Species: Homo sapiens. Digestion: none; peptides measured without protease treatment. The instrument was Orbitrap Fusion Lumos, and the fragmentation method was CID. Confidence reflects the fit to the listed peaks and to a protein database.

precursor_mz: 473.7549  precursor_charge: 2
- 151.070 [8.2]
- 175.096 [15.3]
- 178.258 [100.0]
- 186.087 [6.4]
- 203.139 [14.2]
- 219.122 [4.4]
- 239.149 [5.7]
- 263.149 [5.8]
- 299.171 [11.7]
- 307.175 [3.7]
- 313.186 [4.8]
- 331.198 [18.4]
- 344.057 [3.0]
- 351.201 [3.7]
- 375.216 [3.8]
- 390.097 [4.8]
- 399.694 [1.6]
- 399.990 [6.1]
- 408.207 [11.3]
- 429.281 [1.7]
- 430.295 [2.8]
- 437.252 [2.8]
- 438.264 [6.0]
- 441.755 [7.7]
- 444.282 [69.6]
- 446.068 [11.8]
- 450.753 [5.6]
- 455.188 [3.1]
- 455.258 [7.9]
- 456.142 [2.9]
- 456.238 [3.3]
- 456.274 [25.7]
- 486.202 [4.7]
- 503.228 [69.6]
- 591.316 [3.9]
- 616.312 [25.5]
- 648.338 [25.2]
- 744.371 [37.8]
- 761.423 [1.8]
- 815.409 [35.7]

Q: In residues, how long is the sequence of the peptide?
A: The peptide is 9 residues long.

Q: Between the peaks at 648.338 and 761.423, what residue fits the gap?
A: They sit 113.085 apart, and that matches leucine or isoleucine (L/I) (residue mass 113.084).

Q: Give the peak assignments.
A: {"503.228": "b5", "444.282": "y4", "744.371": "b7", "815.409": "b8", "616.312": "b6", "648.338": "y6", "331.198": "y3", "203.139": "y2", "299.171": "b3", "441.755": "parent-CH4SO(2+)", "186.087": "b2", "313.186": "y3-H2O", "486.202": "b5-NH3", "591.316": "y5", "761.423": "y7"}

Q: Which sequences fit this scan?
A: GQIGM(+15.99)IQAL (0.99)

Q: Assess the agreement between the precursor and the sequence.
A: theoretical_mz=473.7550; error=-0.1 ppm.